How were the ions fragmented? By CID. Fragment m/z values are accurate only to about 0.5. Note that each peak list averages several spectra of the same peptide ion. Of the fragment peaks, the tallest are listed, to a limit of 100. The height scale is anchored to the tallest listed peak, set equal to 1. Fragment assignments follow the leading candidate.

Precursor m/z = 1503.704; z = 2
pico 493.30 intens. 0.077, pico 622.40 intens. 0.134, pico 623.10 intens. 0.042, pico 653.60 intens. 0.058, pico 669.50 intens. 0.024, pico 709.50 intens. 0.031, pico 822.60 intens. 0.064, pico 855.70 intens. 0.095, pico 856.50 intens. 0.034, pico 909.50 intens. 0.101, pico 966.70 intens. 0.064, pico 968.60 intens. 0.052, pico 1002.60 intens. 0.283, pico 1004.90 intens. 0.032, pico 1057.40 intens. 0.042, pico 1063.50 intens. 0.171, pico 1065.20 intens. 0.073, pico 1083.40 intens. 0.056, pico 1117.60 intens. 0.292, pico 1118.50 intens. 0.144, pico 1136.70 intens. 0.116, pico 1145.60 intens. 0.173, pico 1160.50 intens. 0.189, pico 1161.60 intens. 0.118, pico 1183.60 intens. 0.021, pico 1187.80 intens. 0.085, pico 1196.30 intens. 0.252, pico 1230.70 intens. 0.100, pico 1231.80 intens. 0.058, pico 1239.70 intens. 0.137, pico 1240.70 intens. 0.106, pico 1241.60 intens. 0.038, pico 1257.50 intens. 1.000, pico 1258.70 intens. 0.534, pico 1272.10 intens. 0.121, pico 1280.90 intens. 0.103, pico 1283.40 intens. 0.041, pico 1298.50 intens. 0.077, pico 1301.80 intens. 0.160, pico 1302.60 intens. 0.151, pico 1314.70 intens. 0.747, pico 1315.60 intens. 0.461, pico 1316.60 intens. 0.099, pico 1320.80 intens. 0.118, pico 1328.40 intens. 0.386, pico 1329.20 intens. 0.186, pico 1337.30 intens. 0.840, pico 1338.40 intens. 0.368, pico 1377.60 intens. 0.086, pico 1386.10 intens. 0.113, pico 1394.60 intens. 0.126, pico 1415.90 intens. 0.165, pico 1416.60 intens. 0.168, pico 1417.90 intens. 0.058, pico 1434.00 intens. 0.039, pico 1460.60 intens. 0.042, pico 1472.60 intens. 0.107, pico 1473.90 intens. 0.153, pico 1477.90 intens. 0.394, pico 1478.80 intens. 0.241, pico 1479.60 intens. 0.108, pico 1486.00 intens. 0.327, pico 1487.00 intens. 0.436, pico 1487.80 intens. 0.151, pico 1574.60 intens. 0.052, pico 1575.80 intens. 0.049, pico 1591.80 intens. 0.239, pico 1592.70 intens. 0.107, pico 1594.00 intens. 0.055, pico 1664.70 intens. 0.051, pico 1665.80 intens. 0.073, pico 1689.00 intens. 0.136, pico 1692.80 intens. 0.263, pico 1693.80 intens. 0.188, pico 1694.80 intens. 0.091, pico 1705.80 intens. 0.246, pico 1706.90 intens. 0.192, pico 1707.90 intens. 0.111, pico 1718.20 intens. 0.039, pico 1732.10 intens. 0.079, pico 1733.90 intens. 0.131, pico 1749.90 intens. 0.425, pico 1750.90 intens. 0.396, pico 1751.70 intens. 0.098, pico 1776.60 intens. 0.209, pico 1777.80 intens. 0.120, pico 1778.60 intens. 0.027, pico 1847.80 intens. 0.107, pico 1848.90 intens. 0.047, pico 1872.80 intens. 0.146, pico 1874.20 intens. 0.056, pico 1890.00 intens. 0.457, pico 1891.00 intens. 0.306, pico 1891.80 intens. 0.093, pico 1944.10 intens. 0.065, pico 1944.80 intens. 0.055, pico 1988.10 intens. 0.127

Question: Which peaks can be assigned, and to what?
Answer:
493.30 y4
622.40 y5
822.60 y7
909.50 y8
1002.60 b9
1063.50 y10
1117.60 b10
1118.50 b10 isotope
1160.50 y11
1161.60 y11 isotope
1230.70 b11
1231.80 b11 isotope
1239.70 y12-18
1240.70 y12-18 isotope
1257.50 y12 or b24^2+
1280.90 y24^2+
1301.80 b12
1314.70 y13
1315.60 y13 isotope
1328.40 y25-18^2+
1337.30 y25^2+
1415.90 b13
1477.90 y14
1478.80 y14 isotope
1591.80 y15
1592.70 y15 isotope
1692.80 b15
1693.80 b15 isotope
1705.80 y16
1706.90 y16 isotope
1749.90 b16
1750.90 b16 isotope
1890.00 y18
1891.00 y18 isotope
1944.10 b18

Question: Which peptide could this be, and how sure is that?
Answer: AFDLGITHFDLANNYGPPPGSAEENFGR - secure

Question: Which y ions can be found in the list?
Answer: y4, y5, y7, y8, y10, y11, y13, y14, y15, y16, y18, y24 and y25.

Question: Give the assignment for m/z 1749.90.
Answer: Peak at m/z 1749.90, assigned b16: the first 16 residues (AFDLGITHFDLANNYG), charge 1+.

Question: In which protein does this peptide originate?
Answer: L-glyceraldehyde 3-phosphate reductase (gpr, Q46851), residues 52 to 79.

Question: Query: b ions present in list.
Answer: b9, b10, b11, b12, b13, b15, b16 and b18.